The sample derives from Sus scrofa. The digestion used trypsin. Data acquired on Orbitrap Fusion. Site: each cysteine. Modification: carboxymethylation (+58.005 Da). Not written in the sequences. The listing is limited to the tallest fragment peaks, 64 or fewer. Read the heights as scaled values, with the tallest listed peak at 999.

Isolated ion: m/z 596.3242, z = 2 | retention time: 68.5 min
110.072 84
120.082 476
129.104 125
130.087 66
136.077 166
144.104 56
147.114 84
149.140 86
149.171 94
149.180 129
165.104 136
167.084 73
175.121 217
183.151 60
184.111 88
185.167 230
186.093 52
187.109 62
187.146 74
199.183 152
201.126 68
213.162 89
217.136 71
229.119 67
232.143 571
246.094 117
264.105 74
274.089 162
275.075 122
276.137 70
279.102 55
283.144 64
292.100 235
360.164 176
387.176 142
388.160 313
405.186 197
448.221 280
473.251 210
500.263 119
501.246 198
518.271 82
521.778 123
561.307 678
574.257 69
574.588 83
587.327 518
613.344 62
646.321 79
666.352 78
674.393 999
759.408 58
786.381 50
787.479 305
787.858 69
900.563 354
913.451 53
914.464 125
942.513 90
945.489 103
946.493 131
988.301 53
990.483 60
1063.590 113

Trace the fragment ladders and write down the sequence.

Precursor record: m/z 596.3242 | charge 2+ | neutral mass 1190.634 Da.

Starting from water plus a proton (19.018), the y series reads from the C-terminus:
y1 175.121: +156.103 = R
y2 232.143: +57.022 = G
y4 448.221: +216.078 = a gap, perhaps D + T, or E + S
y5 561.307: +113.086 = L/I
y6 674.393: +113.086 = L/I
y7 787.479: +113.086 = L/I
y8 900.563: +113.084 = L/I
y9 1063.590: +163.027 = M(+31.99)
Spacing between the final y ion and MH+: 128.05 = Q

Starting from a proton (1.007), the b series reads from the N-terminus:
b? 292.100: +291.093 = residues not identified by this step
b? 405.186: +113.086 = L/I
b? 518.271: +113.085 = L/I

Together the steps give QM(+31.99)LLLL<216.078>GR, with each open stretch written as its mass. L stands for leucine or isoleucine, which have the same mass.

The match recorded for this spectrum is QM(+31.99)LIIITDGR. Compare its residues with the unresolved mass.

TD weighs 216.075, for the gap of 216.078.
Total: 1190.633 Da calculated, 1190.634 Da from the precursor.

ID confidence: fairly confident, 90%
Ion assignments: 175.121 [y_1]; 232.143 [y_2]; 264.105 [a_2]; 274.089 [b_2-H2O]; 275.075 [b_2-NH3]; 292.100 [b_2]; 387.176 [b_3-H2O]; 388.160 [b_3-NH3]; 405.186 [b_3]; 448.221 [y_4]; 500.263 [b_4-H2O]; 501.246 [b_4-NH3]; 518.271 [b_4]; 561.307 [y_5]; 587.327 [prec-H2O^2]; 613.344 [b_5-H2O]; 674.393 [y_6]; 787.479 [y_7]; 900.563 [y_8]; 942.513 [b_8-H2O]; 1063.590 [y_9]